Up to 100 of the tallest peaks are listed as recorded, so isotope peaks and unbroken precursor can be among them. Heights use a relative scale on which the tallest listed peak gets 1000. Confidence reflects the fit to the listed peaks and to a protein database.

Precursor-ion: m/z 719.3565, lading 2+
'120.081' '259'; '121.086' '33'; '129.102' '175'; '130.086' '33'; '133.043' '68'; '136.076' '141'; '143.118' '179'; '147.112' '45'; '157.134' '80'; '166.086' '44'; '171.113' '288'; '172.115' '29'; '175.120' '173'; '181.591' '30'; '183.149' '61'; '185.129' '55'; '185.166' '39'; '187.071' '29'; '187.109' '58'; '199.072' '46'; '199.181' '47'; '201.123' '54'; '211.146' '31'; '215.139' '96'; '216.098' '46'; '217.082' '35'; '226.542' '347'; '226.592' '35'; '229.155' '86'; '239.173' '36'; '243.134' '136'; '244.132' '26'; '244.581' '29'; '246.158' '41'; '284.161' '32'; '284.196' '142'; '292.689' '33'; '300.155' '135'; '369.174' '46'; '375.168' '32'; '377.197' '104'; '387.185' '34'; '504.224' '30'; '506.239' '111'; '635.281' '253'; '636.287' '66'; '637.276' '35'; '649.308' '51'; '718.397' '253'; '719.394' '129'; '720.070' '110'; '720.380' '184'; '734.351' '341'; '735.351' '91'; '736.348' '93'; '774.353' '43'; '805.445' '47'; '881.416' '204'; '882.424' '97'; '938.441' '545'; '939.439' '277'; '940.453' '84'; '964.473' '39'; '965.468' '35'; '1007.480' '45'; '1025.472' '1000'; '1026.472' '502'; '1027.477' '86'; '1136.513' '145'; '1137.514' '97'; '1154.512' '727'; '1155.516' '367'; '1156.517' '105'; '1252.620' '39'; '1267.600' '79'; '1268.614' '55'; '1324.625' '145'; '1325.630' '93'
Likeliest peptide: LGIESGFVEEMAR
Confidence: confident, 99%
Molecular formula: C62H100N16O21S; Explained intensity: 71%; Bonds covered: 12 of 12; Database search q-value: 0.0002; Source protein: Dihydroorotate dehydrogenase (CBS1_01835, A0ABX5QR67); Neutral mass: 1436.698 Da; Order not shown by the fragments: none
Peak annotations: 1025.472 [y9], 1154.512 [y10], 938.441 [y8], 1026.472 [y9 isotope], 1155.516 [y10 isotope], 734.351 [y6], 171.113 [b2], 939.439 [y8 isotope], 120.081 [immonium F], 635.281 [y5], 881.416 [y7], 143.118 [a2], 175.120 [y1], 1324.625 [y12], 1136.513 [y10-H2O], 284.196 [b3], 243.134 [IE internal], 300.155 [GIE internal], 506.239 [y4], 1156.517 [y10 2nd isotope], 377.197 [y3], 882.424 [y7 isotope], 1137.514 [y10-H2O isotope], 215.139 [IE-CO internal], 1325.630 [y12 isotope], 735.351 [y6 isotope], 1027.477 [y9 2nd isotope], 1267.600 [y11], 636.287 [y5 isotope], 1268.614 [y11 isotope], 199.072 [ES-H2O internal], 246.158 [y2], 217.082 [ES internal], 387.185 [GIES internal], 121.086 [immonium F isotope], 172.115 [b2 isotope]

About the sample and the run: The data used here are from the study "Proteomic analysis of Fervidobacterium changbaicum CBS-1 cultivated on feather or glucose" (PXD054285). Sampled organism(s): Fervidobacterium changbaicum. Bead-beating protein extraction, short SDS-PAGE migration, single band excision, cysteine alkylation, trypsin digestion; Exploris 480 data-dependent acquisition, label-free spectral counting. Protein digestion was performed with trypsin. Instrument | Orbitrap Exploris 480.